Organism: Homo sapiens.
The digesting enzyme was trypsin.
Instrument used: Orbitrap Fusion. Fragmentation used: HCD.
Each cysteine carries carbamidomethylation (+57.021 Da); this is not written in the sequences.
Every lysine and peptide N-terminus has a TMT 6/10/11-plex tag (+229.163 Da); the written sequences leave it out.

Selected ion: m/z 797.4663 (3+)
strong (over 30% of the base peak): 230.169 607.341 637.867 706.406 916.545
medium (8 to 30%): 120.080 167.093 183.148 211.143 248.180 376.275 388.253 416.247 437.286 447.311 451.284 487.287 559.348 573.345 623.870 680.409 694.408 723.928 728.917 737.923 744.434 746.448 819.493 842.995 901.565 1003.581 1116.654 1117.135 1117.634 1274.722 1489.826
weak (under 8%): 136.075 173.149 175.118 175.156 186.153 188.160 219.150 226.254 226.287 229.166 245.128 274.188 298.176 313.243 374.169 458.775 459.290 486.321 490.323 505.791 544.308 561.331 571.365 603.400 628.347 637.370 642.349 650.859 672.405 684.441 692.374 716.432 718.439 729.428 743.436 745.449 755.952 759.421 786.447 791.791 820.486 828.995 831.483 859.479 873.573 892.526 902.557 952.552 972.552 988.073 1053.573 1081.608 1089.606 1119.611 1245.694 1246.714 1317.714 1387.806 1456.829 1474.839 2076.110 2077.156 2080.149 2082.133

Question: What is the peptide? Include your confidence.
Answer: WAGKPFELSPLVCAK
Confidence: almost certain, 99%

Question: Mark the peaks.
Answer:
imm(F): 120.080
int(PL-CO): 183.148
int(PL): 211.143
whole tag: 230.169
int(PF): 245.128
int(LSP): 298.176
int(PFE): 374.169
y1: 376.275
a1: 388.253
b1: 416.247
y2: 447.311
b4 2+: 451.284
y6 2+: 458.775
a2: 459.290
int(AGK): 486.321
b2: 487.287
b3: 544.308
b6 2+: 573.345
y3: 607.341
b7 2+: 637.867
b8 2+: 694.408
y4: 706.406
b9-H2O 2+: 728.917
b9 2+: 737.923
b10 2+: 786.447
parent-NH3 3+: 791.791
y5: 819.493
b11 2+: 842.995
a4: 873.573
b12 2+: 892.526
b4: 901.565
y6: 916.545
y13 2+: 952.552
b13 2+: 972.552
y14 2+: 988.073
y7: 1003.581
y8: 1116.654
y9: 1245.694
b7: 1274.722
b8: 1387.806
b9-H2O: 1456.829
b9: 1474.839
y11: 1489.826

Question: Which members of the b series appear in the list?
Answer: b1, b2, b3, b4, b6, b7, b8, b9, b10, b11, b12 and b13.

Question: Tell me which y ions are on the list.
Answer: y1, y2, y3, y4, y5, y6, y7, y8, y9, y11, y13 and y14.

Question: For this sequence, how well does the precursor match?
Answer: The theoretical value, m/z 797.4673, yields a relative error of -1.2 ppm.